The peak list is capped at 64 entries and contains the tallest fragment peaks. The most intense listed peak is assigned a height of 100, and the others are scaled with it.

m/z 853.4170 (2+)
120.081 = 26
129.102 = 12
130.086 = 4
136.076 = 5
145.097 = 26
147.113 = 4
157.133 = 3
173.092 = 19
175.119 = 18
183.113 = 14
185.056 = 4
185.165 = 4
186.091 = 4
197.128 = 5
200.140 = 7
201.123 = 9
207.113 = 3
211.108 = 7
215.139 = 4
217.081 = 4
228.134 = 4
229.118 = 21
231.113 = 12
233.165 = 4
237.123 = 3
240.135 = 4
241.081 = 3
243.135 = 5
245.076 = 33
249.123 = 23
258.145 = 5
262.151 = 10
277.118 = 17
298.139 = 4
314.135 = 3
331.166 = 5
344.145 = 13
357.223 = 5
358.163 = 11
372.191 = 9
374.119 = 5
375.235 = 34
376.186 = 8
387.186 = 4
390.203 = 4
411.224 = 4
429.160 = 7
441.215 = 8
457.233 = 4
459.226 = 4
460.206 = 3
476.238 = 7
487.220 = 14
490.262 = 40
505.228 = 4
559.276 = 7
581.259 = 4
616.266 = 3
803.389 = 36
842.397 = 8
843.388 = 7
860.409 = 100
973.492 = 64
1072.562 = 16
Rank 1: EFLDEVLGPTDDISR
Assignment confidence: 0.99
Close rivals: nothing close
Modifications: none; Theoretical neutral mass: 1704.8206 Da; Mass error: -0.7 ppm; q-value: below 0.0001; Observed mass: 1704.819 Da; Order taken from the database: E1-F2, P9-D11
Assignments: 120.081 is imm. F; 175.119 is y1; 183.113 is int. IS-H2O; 201.123 is int. IS; 217.081 is int. TD; 229.118 is int. LD; 245.076 is int. DE; 249.123 is a2; 262.151 is y2; 277.118 is b2; 314.135 is int. PTD; 344.145 is int. DEV; 357.223 is y3-H2O; 358.163 is int. LDE; 372.191 is b3-H2O; 375.235 is y3; 376.186 is int. FLD; 390.203 is b3; 429.160 is int. PTDD; 457.233 is int. LDEV; 487.220 is b4-H2O; 490.262 is y4; 505.228 is b4; 616.266 is b5-H2O; 803.389 is y7; 842.397 is y8-H2O; 843.388 is y8-NH3; 860.409 is y8; 973.492 is y9; 1072.562 is y10

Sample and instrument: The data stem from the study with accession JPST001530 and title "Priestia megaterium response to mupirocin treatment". The analysed material came from Priestia megaterium NBRC 15308 = ATCC 14581. Protease for the digest: trypsin. Data were collected on Q Exactive.